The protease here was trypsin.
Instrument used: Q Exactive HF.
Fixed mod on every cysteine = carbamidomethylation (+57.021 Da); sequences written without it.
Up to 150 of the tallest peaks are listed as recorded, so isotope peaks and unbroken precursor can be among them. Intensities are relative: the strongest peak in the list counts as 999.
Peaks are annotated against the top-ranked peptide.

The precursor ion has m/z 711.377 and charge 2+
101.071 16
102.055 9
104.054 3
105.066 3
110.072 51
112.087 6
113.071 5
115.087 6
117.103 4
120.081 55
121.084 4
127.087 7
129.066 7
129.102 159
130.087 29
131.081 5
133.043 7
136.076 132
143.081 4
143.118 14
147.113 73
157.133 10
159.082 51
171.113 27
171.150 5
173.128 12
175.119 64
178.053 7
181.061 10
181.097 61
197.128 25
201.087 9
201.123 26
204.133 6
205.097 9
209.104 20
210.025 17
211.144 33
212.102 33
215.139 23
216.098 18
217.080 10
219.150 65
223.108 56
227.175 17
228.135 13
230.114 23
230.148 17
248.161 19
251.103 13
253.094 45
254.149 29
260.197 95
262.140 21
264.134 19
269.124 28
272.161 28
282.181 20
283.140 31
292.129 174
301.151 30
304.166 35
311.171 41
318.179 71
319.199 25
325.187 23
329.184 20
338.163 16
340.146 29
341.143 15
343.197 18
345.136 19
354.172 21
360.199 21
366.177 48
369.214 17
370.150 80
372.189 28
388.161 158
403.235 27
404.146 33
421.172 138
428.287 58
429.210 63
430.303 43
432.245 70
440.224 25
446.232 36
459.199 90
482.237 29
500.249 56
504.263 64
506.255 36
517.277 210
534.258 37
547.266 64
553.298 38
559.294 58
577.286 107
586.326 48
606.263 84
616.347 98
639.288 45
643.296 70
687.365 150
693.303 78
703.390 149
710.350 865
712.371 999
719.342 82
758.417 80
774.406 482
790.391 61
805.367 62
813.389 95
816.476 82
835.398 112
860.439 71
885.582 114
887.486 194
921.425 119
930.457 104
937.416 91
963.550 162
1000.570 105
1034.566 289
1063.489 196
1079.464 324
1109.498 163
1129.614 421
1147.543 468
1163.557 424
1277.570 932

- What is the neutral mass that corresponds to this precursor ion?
  Computed: 1420.739 Da. Method: (m/z − 1.00728) × 2.

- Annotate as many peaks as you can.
  y1 +K (147.113); y2 +I (260.197); y4 +AV (430.303); y7 +ASD (703.390); y8 +L (816.476); y9 +F (963.550); y11^2 +HA (586.326); b2 +SY (251.103); b3 +H (388.161); b4 +A (459.199); b5 +F (606.263); b6 +L (719.342); b7 +A (790.391); b10 +SDA (1063.489); y1-H2O (129.102); y1-NH3 (130.087); y7-H2O^2 (343.197); b3-H2O (370.150); a2 (223.108); immonium H (110.072); immonium F (120.081); immonium Y (136.076); immonium F+i (121.084)

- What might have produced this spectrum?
  #1 SYHAFLASDAVIK, 99%